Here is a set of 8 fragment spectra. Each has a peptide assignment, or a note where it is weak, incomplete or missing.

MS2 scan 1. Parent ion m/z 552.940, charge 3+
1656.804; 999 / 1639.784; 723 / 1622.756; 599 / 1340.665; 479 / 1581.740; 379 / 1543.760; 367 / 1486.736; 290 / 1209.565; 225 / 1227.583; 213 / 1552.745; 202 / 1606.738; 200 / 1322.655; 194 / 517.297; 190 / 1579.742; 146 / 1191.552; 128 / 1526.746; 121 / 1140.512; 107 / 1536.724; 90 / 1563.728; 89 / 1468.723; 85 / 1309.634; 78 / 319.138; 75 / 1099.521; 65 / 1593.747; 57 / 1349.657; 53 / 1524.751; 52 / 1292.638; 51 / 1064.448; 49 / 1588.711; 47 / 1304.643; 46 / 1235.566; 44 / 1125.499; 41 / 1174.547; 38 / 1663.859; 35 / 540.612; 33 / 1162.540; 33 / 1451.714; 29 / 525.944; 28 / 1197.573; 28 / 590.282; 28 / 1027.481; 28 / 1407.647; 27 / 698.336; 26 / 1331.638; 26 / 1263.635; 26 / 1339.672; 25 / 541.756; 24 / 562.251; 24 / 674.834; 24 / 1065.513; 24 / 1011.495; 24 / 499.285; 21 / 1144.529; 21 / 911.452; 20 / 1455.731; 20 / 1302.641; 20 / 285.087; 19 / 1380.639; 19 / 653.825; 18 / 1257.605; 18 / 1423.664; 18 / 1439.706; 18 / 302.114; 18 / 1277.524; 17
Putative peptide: no confident match

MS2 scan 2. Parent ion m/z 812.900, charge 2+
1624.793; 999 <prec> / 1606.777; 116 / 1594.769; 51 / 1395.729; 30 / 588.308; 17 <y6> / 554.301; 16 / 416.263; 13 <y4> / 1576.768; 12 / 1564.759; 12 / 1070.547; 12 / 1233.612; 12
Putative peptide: LAVEALSSLDGDLAGR, carrying a potassium ion in place of a proton (+37.956 Da) at an undetermined site - 0.40; else something unlisted - 0.60

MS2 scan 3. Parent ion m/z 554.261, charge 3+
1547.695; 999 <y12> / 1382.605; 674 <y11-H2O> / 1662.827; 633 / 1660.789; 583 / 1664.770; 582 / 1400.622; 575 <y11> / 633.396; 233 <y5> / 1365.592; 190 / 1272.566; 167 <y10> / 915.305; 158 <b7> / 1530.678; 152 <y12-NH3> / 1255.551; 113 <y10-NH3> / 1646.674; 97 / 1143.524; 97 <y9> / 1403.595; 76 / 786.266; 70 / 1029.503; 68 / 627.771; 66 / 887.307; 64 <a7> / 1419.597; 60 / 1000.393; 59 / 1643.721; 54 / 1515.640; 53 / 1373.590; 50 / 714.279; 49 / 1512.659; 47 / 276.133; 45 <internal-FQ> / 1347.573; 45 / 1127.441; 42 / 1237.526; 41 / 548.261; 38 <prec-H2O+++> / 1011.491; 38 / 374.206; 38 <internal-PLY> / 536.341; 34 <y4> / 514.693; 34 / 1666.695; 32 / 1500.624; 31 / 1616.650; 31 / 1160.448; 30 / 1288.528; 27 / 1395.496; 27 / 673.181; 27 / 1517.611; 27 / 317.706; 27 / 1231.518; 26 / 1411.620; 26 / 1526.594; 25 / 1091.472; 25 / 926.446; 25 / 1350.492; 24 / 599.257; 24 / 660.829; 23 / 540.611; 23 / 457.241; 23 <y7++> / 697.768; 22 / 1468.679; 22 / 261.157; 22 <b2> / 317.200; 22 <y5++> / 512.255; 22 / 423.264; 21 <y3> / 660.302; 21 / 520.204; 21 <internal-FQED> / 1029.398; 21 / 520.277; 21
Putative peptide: LFQEDDEIPLYLK + a calcium ion in place of two protons (+37.947 Da) (site open) - 0.90

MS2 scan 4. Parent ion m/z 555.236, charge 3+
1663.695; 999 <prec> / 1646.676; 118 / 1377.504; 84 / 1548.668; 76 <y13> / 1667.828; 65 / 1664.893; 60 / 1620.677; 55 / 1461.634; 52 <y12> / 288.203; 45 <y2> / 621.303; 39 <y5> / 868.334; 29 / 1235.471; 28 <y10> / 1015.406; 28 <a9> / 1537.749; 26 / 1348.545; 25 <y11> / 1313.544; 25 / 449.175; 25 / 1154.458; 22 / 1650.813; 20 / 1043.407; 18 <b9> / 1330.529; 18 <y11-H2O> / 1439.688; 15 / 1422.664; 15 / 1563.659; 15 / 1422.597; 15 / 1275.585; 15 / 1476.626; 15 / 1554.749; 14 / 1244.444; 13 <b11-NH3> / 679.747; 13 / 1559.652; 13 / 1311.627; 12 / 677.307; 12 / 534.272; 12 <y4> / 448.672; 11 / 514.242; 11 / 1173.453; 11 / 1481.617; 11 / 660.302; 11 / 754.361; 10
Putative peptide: DSLLQDGEFSMDLR + a potassium ion in place of a proton (+37.956 Da) (site open) - 0.90

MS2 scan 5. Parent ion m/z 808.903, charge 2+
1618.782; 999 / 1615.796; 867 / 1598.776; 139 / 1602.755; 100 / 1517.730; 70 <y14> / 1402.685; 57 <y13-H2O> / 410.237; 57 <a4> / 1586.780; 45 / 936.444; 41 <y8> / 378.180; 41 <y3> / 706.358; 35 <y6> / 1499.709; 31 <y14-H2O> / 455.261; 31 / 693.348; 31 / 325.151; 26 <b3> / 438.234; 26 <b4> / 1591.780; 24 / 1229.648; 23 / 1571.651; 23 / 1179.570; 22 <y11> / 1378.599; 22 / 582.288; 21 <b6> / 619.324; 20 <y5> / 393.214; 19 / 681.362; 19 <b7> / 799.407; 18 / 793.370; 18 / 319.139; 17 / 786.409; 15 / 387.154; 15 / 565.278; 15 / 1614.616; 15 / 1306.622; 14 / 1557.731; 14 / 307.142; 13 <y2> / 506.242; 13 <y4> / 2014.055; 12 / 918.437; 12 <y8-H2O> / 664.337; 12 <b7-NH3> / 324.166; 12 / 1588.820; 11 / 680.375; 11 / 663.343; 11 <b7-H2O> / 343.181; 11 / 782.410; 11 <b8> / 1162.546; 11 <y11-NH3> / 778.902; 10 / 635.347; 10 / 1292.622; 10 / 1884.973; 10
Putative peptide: VN(-17.03)QIGSVTESLQAC(+57.02)K - 0.75; else something unlisted - 0.25

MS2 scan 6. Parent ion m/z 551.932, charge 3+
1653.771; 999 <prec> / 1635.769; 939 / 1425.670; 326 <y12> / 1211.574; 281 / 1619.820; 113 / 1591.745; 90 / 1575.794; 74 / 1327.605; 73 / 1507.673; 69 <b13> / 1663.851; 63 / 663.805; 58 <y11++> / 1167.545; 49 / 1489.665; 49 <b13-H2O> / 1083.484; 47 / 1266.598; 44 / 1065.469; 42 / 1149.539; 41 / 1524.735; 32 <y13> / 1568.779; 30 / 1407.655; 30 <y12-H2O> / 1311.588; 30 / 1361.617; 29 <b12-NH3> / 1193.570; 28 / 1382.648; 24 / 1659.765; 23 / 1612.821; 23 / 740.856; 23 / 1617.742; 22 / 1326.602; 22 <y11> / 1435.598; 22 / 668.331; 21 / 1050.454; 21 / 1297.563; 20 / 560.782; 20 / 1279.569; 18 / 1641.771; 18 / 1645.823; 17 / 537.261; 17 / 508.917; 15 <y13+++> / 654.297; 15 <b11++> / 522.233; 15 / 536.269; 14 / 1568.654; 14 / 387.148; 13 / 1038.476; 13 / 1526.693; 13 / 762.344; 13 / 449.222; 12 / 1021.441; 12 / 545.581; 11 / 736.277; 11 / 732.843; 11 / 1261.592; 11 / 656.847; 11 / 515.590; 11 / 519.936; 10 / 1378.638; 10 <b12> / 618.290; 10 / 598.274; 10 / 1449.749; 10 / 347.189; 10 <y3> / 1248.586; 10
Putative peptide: EVVDPTKC(+57.02)NLLAEK, carrying a calcium ion in place of two protons (+37.947 Da) at an undetermined site - 0.30; else something unlisted - 0.70

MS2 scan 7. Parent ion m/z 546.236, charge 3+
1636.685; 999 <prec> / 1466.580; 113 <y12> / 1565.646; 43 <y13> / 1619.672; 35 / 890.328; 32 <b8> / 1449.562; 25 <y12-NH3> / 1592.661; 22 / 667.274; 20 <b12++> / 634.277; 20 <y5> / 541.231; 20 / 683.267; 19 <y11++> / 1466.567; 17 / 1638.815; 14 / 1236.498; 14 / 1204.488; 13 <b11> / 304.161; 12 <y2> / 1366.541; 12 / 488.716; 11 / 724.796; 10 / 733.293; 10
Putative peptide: AVTEQGHELSNEER and a calcium ion in place of two protons (+37.947 Da), position not fixed by the fragments - 0.90

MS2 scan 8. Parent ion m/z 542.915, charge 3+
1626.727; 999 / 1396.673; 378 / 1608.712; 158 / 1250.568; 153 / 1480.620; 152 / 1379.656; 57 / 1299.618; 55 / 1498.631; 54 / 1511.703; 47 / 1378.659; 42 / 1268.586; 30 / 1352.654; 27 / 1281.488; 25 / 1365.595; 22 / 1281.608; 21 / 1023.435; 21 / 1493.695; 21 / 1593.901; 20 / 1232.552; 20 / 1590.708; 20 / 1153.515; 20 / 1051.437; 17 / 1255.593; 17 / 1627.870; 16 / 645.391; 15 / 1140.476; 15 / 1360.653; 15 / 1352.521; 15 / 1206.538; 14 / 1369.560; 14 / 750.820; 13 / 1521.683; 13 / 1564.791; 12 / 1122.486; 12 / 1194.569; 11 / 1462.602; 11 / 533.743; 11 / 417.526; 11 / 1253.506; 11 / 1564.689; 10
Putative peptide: unidentified

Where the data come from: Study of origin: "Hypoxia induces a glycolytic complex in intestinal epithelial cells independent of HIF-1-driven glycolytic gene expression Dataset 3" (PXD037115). The origin of the sample is Homo sapiens. The protease used was trypsin. Note that the instrument was Q Exactive. Fragment peaks have been charge-reduced to 1+ wherever their charge could be determined.